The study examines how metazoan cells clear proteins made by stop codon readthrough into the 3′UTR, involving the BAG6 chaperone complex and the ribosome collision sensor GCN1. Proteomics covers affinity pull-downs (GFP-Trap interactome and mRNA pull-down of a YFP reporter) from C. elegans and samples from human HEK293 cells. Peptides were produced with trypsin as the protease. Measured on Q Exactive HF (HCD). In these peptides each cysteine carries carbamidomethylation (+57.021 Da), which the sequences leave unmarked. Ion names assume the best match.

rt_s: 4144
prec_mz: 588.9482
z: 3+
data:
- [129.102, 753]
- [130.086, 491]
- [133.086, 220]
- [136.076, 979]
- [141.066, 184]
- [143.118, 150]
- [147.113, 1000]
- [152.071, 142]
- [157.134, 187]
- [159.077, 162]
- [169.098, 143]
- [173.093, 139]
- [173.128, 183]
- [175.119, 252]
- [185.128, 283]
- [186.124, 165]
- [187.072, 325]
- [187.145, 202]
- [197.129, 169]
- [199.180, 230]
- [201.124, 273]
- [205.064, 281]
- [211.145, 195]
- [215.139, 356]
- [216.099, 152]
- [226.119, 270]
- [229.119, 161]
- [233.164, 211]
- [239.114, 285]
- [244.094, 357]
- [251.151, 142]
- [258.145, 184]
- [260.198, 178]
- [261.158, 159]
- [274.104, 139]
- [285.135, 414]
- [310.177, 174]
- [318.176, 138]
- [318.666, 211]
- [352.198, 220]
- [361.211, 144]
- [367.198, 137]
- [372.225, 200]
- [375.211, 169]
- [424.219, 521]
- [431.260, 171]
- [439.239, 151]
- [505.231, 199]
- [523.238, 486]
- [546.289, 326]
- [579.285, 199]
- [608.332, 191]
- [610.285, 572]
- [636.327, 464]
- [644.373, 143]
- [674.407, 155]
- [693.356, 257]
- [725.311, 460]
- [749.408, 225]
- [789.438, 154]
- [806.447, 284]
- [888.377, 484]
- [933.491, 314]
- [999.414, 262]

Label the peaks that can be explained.
147.113 = y1, 310.177 = y2, 367.198 = y3, 424.219 = y4, 610.285 = y6, 725.311 = y7, 888.377 = y8, 285.135 = b2, 523.238 = b4, 636.327 = b5, 318.666 = b5(2+), 749.408 = b6, 375.211 = b6(2+), 439.239 = b7(2+), 129.102 = y1-H2O, 130.086 = y1-NH3, 999.414 = y9-NH3, 505.231 = b4-H2O, 608.332 = a5, 159.077 = internal-GE-CO, 187.072 = internal-GE, 239.114 = internal-HT, 251.151 = internal-HL, 352.198 = internal-THL, 136.076 = imm. Y

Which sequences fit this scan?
{"FHTHLLQYDGEGGYK": "99%"}
Probable co-eluting peptide: GGEGSDSVDLLK (2+), giving 244.094 = b3, 260.198 = y2, 674.407 = y6, 789.438 = y7, 933.491 = y9